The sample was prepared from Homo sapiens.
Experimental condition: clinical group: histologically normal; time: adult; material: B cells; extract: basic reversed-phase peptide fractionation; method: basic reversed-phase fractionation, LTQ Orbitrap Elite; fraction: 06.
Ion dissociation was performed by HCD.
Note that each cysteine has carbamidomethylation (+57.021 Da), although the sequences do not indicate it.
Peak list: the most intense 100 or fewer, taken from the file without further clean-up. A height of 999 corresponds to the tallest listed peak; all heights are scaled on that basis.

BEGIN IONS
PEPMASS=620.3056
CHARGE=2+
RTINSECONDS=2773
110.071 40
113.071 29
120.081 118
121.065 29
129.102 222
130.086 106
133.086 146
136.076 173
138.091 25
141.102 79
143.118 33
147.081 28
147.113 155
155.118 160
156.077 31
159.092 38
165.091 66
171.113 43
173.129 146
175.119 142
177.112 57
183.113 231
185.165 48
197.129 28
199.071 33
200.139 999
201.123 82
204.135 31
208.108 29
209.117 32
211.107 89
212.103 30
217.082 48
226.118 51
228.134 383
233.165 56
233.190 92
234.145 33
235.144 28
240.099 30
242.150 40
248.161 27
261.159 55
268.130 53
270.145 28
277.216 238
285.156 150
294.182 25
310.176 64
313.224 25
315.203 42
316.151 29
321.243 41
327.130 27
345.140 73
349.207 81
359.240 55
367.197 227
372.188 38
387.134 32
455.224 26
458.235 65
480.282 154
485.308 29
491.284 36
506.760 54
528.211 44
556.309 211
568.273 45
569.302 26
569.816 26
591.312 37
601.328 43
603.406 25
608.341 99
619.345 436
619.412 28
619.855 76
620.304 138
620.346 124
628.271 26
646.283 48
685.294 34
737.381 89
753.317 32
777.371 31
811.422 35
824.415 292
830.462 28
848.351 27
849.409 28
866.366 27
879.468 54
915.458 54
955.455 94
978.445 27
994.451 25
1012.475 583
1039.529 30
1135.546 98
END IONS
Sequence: NLGMSEQLGYK, 99%
PTMs: none; Precursor error: +0.1 ppm; Matched intensity: 49%; Neutral mass: 1238.597 Da; Order not shown by the fragments: N1-L2
Peak annotations:
129.102  y1-H2O
130.086  y1-NH3
136.076  Y immonium
143.118  internal LG-CO
147.113  y1
171.113  internal LG
199.071  internal SE-H2O
200.139  a2
211.107  b2-NH3
217.082  internal SE
228.134  b2
242.150  internal QL
268.130  b3-NH3
285.156  b3
310.176  y2
327.130  internal SEQ-H2O
345.140  internal SEQ
367.197  y3
480.282  y4
591.312  y5-NH3
608.341  y5
620.304  precursor++
737.381  y6
824.415  y7
955.455  y8
1012.475  y9